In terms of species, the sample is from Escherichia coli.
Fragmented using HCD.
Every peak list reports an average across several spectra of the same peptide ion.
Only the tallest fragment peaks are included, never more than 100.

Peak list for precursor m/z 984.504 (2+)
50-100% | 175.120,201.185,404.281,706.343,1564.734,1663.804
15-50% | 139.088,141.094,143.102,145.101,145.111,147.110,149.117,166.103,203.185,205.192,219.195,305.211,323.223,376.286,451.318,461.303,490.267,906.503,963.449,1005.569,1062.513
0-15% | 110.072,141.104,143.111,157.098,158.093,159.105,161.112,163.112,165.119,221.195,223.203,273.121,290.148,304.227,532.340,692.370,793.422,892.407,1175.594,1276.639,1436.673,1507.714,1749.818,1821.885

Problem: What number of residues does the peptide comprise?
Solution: The peptide is 16 residues long.

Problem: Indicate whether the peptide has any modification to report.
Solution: Yep: an iTRAQ 8-plex tag on the N-terminus and carbamidomethylation on C4.

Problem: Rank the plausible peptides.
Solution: [+304.2054]-VGAC[+57.0215]TLVAADSETVDR
Confidence in the match: 99%

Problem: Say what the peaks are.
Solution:
175.120 → y1 +R
290.148 → y2 +D
490.267 → y4 +TV
706.343 → y6 +SE
892.407 → y8 +AD
963.449 → y9 +A
1062.513 → y10 +V
1175.594 → y11 +L
1276.639 → y12 +T
1436.673 → y13 +C[+57.0215]
1507.714 → y14 +A
1564.734 → y15 +G
404.281 → b1 +[+304.2054]-V
461.303 → b2 +G
532.340 → b3 +A
692.370 → b4 +C[+57.0215]
793.422 → b5 +T
906.503 → b6 +L
1005.569 → b7 +V
158.093 → y1-NH3
273.121 → y2-NH3
376.286 → a1
305.211 → whole tag